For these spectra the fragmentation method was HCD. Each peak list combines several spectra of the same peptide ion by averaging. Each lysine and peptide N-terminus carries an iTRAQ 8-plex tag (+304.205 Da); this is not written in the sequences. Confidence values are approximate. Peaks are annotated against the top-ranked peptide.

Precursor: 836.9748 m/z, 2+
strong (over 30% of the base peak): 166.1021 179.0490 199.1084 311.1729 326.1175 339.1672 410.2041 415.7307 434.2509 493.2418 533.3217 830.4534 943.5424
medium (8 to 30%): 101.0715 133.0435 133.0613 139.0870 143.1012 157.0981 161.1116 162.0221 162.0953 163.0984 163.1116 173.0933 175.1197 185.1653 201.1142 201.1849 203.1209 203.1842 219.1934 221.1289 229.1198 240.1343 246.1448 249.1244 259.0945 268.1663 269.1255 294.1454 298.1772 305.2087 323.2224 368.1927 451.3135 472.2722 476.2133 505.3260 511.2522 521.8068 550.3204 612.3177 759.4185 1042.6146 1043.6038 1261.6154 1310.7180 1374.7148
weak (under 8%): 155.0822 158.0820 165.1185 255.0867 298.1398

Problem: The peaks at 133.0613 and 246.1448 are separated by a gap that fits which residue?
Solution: The difference is 113.0835, which corresponds to leucine or isoleucine (L/I), residue mass 113.0841.

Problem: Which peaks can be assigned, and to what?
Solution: y1 at 133.0613 | y2 at 246.1448 | b1 at 434.2509 | b2 at 533.3217 | b4 at 759.4185 | b5 at 830.4534 | b6 at 943.5424 | b7 at 1042.6146 | y2-NH3 at 229.1198 | b11-H2O at 1310.7180 | a2 at 505.3260 | int. PEA at 298.1398 | tag ion at 305.2087 | b7 M+1 at 1043.6038

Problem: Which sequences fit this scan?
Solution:
1. EVPEAIVGAGTVLN	99%